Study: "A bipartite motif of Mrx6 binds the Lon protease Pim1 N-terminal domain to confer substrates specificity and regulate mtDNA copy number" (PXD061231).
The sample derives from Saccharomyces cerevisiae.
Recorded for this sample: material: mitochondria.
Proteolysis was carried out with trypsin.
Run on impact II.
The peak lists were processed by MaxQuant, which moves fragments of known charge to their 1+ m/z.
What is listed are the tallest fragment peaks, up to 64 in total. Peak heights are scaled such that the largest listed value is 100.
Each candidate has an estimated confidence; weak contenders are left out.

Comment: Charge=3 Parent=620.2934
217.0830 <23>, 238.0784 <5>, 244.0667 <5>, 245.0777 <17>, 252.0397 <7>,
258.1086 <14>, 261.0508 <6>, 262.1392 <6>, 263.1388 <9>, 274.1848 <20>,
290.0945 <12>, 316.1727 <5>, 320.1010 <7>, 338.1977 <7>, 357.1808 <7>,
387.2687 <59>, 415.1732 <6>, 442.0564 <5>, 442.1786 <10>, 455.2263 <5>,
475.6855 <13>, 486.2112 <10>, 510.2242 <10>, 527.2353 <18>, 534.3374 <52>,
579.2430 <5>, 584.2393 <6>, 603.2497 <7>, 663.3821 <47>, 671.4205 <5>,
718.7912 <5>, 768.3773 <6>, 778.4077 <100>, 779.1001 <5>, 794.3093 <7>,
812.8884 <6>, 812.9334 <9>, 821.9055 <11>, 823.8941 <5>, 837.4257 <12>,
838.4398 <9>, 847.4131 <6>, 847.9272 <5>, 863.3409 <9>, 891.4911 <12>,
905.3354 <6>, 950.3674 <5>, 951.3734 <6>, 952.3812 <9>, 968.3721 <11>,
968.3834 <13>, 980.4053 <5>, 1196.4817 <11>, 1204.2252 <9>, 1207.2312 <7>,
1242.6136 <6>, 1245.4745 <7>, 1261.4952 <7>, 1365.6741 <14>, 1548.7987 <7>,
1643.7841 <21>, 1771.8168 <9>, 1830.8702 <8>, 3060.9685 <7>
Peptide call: SENYHYSSIDEFIVR
Est. probability: 0.99
Could also be: none found
Modifications: none
Formula: C83H119N21O28
Monoisotopic mass: 1857.8533 Da
Bond coverage: 10 of 14
Protein: Putative mitochondrial translation system component PET127 (PET127, P32606)
Location: 360-374
Measured neutral mass: 1857.858 Da
Order taken from the database: N3-Y4, H5-Y6, V14-R15
Peak annotations: y2+ 274.1848, y3+ 387.2687, y4+ 534.3374, y5+ 663.3821, y6+ 778.4077, y7+ 891.4911, y11+ 1365.6741, y13++ 821.9055, y14+ 1771.8168, b2+ 217.0830, b6+ 794.3093, b8+ 968.3721, b10+ 1196.4817, y13-H2O++ 812.8884, b7-H2O+ 863.3409, b8-H2O+ 950.3674, b8-H2O++ 475.6855, internal DE 245.0777, internal NYH 415.1732, b8-H2O+ 13C 951.3734